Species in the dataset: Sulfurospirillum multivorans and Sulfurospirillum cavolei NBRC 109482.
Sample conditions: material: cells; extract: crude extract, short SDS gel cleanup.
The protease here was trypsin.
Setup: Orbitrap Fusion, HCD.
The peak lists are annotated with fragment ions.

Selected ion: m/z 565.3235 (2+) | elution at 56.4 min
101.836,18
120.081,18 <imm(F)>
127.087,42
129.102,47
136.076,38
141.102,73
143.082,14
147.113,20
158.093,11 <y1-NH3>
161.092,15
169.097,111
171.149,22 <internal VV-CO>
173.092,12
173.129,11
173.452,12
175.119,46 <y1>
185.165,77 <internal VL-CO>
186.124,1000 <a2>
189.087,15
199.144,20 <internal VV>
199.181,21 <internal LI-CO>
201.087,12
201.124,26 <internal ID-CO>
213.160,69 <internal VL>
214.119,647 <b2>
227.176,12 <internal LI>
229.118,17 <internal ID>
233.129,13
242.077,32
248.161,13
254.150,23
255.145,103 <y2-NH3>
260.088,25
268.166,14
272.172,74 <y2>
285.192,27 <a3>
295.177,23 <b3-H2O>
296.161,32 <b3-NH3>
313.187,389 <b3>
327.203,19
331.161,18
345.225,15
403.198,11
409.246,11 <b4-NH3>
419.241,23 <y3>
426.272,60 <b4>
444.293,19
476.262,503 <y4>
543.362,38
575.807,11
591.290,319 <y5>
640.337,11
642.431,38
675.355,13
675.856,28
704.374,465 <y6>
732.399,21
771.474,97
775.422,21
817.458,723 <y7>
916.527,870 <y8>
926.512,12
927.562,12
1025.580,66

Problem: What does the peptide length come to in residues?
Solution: The peptide has 10 residues.

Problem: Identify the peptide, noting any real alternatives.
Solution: NVVLIDGFPR
Match confidence: 99%
Could also be: none found

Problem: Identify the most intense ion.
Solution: You are looking at a2 at m/z 186.124, which corresponds to the first 2 residues (NV), charge 1+, minus CO.

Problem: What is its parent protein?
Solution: Adenylate kinase (adk, A0AA86AKX4, Sulfurospirillum multivorans), residues 82 to 91.

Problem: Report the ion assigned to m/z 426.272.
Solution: Ion b4 is the peak at m/z 426.272: the first 4 residues (NVVL), charge 1+.